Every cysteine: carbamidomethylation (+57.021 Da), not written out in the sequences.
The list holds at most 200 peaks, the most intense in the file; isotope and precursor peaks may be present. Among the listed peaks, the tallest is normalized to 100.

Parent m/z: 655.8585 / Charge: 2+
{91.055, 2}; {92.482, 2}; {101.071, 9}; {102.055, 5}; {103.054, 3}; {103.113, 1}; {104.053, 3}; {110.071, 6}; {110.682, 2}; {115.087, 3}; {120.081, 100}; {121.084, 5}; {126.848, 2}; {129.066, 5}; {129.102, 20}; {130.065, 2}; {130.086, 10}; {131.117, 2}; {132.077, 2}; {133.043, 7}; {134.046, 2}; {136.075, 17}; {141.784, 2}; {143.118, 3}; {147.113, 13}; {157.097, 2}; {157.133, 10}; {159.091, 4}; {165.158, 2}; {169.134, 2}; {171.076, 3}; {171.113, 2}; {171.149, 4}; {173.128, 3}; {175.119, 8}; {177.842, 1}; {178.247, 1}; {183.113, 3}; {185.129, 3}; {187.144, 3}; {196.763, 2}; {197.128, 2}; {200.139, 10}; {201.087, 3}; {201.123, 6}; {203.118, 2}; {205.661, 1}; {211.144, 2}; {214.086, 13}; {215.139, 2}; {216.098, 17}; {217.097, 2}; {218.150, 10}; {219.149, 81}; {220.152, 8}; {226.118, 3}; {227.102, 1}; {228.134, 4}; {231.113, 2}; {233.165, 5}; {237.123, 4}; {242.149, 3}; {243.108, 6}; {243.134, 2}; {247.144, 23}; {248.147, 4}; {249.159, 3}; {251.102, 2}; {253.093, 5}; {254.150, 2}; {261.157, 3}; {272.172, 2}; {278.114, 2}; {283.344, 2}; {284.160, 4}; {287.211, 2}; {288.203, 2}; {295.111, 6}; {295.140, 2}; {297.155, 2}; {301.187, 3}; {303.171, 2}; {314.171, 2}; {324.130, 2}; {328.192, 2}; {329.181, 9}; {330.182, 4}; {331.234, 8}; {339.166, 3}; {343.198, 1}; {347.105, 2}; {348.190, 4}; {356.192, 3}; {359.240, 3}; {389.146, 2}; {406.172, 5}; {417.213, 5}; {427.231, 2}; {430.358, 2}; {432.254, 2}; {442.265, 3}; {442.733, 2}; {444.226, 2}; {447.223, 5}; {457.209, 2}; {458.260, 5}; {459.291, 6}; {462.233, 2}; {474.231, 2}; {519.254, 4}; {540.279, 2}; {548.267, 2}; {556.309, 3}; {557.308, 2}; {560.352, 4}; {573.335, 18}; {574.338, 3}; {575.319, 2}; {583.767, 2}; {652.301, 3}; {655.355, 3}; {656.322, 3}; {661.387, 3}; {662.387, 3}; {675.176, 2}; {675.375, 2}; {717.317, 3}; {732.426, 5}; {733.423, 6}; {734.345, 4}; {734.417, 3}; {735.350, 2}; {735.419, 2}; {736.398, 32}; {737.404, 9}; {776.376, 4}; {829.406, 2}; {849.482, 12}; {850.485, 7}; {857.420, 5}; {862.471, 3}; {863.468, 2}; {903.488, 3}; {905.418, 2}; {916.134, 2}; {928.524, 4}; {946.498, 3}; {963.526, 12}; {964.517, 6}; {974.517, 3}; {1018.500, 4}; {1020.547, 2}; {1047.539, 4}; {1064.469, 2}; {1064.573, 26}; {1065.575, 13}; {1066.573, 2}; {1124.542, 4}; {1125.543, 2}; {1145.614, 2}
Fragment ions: y1 (147.113), y2 (218.150), y3 (331.234), y4 (459.291), y5 (573.335), y6 (736.398), y7 (849.482), y8 (963.526), y9 (1064.573), b2 (247.144), b3 (348.190), b4 (462.233), b5 (575.319), y1-H2O (129.102), y1-NH3 (130.086), y2-H2O (200.139), y2-NH3 (201.123), y4-NH3 (442.265), y5-NH3 (556.309), y8-NH3 (946.498), y9-NH3 (1047.539), b4-H2O (444.226), a2 (219.149), internal LA-CO (157.133), internal LA (185.129), internal TN (216.098), internal NL (228.134), internal QL (242.149), internal NQ (243.108), internal YN (278.114), internal TNL (329.181), internal NQL (356.192), internal YNQ (406.172), internal NQLA (427.231), internal LYNQ (519.254), imm Q (101.071), imm F (120.081), imm Y (136.075), imm F iso1 (121.084), a2 iso1 (220.152), b2 iso1 (248.147), internal TNL iso1 (330.182), y5-NH3 iso1 (557.308), y5 iso1 (574.338), y6 iso1 (737.404), y7 iso1 (850.485), y9 iso1 (1065.575), y9 iso2 (1066.573)
Shortlist: {"FVTNLYNQLAK": "99%"}
Molecular formula: C61H95N15O17 | Intensity explained: 63% | Taxon: Dicentrarchus labrax | Observed mass: 1309.702 Da | Order not shown by the fragments: F1-V2

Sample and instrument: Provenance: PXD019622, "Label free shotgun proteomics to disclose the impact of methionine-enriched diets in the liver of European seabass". The origin of the sample is Dicentrarchus labrax. The sample: material: liver; time: 85 days of feeding. Digested with trypsin. MS instrument: Q Exactive.